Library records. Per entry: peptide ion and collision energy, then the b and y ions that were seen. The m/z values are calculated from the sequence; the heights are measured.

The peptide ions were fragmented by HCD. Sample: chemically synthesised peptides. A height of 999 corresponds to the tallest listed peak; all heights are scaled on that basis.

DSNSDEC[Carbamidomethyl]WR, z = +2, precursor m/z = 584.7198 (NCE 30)
175.119/999 (y1);
852.331/769 (y6);
765.298/569 (y5);
650.271/559 (y4);
521.229/460 (y3);
966.373/300 (y7);
361.198/240 (y2);
203.066/230 (b2);
317.109/90 (b3);
404.141/70 (b4);
483.690/30 (y7²⁺);
426.669/10 (y6²⁺)

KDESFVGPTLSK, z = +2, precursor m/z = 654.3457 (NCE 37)
602.351/999 (y6);
234.145/699 (y2);
701.419/370 (y7);
545.329/340 (y5);
147.113/270 (y1);
1179.589/260 (y11);
347.229/230 (y3);
706.341/230 (b6);
935.520/230 (y9);
244.129/220 (b2);
763.362/200 (b7);
848.488/190 (y8);
961.463/160 (b9);
1064.562/160 (y10);
607.272/130 (b5);
373.172/120 (b3);
448.277/60 (y4);
460.204/60 (b4);
1074.547/50 (b10);
1161.579/50 (b11);
481.235/20 (b9²⁺)

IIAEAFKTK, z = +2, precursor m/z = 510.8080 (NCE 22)
794.441/999 (y7);
227.175/519 (b2);
397.724/170 (y7²⁺);
454.266/170 (y8²⁺);
723.404/120 (y6);
594.361/100 (y5);
298.213/80 (b3);
523.324/60 (y4);
907.525/60 (y8);
147.113/30 (y1);
248.160/30 (y2);
427.255/30 (b4);
376.255/20 (y3);
498.292/20 (b5);
645.361/10 (b6);
773.456/10 (b7);
874.503/10 (b8)

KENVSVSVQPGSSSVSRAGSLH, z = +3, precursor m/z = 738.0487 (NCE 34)
156.077/999 (y1);
1241.623/579 (y13);
621.315/569 (y13²⁺);
744.389/220 (b7);
727.385/190 (y7);
657.357/150 (b6);
843.457/150 (b8);
1087.549/150 (y11);
913.485/140 (y9);
971.516/130 (b9);
1000.517/120 (y10);
1144.571/120 (y12);
471.256/110 (b4);
826.453/110 (y8);
558.288/90 (b5);
258.145/70 (b2);
269.161/70 (y2);
640.353/60 (y6);
372.188/50 (b3);
372.698/50 (b7²⁺);
778.395/50 (y16²⁺);
364.196/40 (y7²⁺);
413.214/40 (y4);
484.251/40 (y5);
544.278/40 (y11²⁺);
871.445/40 (y18²⁺);
1369.682/40 (y14);
413.730/30 (y8²⁺);
572.789/30 (y12²⁺);
1029.035/30 (b21²⁺);
356.193/20 (y3);
457.246/20 (y9²⁺);
500.762/20 (y10²⁺);
685.345/20 (y14²⁺);
827.929/20 (y17²⁺);
734.879/10 (y15²⁺)

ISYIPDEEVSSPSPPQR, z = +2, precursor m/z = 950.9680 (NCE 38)
1424.665/999 (y13);
855.432/380 (y8);
681.368/310 (y6);
497.283/280 (y4);
1212.585/240 (y11);
954.500/210 (y9);
768.400/170 (y7);
201.123/120 (b2);
1083.543/120 (y10);
175.119/110 (y1);
364.187/110 (b3);
1327.612/80 (y12);
400.230/30 (y3);
584.315/20 (y5);
1537.749/20 (y14)

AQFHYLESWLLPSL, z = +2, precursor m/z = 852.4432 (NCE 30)
316.187/999 (y3);
219.134/140 (y2);
1275.616/110 (b10);
647.294/80 (b5);
889.420/80 (b7);
429.271/70 (y4);
760.378/70 (b6);
1162.532/70 (b9);
484.230/60 (b4);
976.452/60 (b8);
1388.700/60 (b11);
581.769/20 (b9²⁺);
110.071/10 (imm. H)